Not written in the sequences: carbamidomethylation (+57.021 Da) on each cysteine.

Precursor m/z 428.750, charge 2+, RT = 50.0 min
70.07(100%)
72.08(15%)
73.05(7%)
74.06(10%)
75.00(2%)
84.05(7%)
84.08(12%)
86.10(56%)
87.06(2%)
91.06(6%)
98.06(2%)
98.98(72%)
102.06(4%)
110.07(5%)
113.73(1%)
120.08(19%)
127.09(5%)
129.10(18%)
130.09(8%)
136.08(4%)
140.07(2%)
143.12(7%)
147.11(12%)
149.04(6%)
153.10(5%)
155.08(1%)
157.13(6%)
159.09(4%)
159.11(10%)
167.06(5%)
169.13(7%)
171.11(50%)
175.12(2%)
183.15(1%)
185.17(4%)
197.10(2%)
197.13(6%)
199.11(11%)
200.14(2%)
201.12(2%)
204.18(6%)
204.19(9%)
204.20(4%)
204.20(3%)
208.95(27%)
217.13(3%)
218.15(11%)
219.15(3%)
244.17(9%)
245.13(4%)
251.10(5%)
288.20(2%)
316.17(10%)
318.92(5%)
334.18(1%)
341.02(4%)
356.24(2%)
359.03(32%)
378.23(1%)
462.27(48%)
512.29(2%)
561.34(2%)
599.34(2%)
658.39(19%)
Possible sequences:
1. TPPVPFAK, almost certain, 99%
Mods: none
Formula: C42H65N9O10
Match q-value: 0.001
Order not fixed by the main ion series: P5-F6
Marked peaks: y1 147.11 | y2 218.15 | y4 462.27 | y5 561.34 | y6 658.39 | y7^2 378.23 | b2 199.11 | y1-H2O 129.10 | y1-NH3 130.09 | y2-H2O 200.14 | y2-NH3 201.12 | a1 74.06 | a2 171.11 | PV-CO internal 169.13 | PV internal 197.13 | PF-CO internal 217.13 | PF internal 245.13 | PFA internal 316.17 | PVPFA internal 512.29 | imm(P) 70.07 | imm(V) 72.08 | imm(K-NH3) 84.08 | imm(F) 120.08

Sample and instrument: The proteins underwent trypsin digestion. The experiment used Q Exactive as its mass spectrometer.